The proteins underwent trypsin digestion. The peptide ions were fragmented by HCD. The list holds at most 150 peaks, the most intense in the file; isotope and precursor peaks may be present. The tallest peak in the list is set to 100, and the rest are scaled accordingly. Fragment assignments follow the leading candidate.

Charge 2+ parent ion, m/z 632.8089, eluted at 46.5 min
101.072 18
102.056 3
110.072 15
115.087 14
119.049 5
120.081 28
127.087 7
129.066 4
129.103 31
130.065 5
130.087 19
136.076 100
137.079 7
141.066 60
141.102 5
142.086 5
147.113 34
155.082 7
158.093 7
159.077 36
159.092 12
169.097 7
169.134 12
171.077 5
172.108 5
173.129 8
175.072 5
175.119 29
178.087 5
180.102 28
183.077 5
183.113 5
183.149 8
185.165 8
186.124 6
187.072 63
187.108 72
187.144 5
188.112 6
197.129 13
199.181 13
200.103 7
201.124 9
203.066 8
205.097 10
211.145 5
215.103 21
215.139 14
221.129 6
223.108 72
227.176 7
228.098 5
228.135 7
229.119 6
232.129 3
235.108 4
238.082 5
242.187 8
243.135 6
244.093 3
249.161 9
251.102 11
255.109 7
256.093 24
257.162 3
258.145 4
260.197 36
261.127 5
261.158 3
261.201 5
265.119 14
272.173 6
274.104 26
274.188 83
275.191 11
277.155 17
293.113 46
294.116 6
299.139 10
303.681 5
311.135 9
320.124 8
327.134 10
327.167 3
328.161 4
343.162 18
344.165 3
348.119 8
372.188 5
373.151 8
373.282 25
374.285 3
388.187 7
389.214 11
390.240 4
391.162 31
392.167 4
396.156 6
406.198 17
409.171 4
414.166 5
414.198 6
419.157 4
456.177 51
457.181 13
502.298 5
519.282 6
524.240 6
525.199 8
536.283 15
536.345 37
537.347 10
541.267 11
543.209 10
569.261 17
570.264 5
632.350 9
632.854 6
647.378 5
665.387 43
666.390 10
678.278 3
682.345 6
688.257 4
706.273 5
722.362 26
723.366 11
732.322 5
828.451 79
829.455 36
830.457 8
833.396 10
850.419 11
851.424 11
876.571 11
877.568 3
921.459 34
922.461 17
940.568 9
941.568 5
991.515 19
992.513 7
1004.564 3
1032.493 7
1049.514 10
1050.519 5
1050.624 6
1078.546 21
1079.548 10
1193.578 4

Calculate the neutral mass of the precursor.
1263.603 Da. Working: subtract the proton mass 1.00728 from the m/z, then multiply by 2.

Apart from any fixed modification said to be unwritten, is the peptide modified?
Nope.

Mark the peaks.
y1 +K at 147.113, y2 +L at 260.197, y3 +L at 373.282, y4 +Y at 536.345, y5 +E at 665.387, y6 +Y at 828.451, y7 +Y at 991.515, y8 +S at 1078.546, y9 +D at 1193.578, b2 +AD at 187.072, b3 +S at 274.104, y1-H2O at 129.103, y1-NH3 at 130.087, y2-H2O at 242.187, y5-H2O at 647.378, b3-H2O at 256.093, b4-H2O at 419.157, a2 at 159.077, int EYL-H2O at 388.187, int YLL at 390.240, int SYY-H2O at 396.156, int EYL at 406.198, int SYY at 414.166, int YYE at 456.177, int EYLL at 519.282, int SYYE at 543.209, int YEYL at 569.261, immonium E at 102.056, immonium Y at 136.076, immonium Y isotope at 137.079, y2 isotope at 261.201, y3 isotope at 374.285, int YYE isotope at 457.181, y4 isotope at 537.347, int YEYL isotope at 570.264, y5 isotope at 666.390, y6 isotope at 829.455, y6 2nd isotope at 830.457, y7 isotope at 992.513, y8 isotope at 1079.548

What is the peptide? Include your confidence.
ADSYYEYLLK
Confidence in the match: 0.99

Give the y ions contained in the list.
y1, y2, y3, y4, y5, y6, y7, y8 and y9.

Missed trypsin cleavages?
Zero missed sites.

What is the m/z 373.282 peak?
It is y3 at m/z 373.282: the last 3 residues (LLK), charge 1+.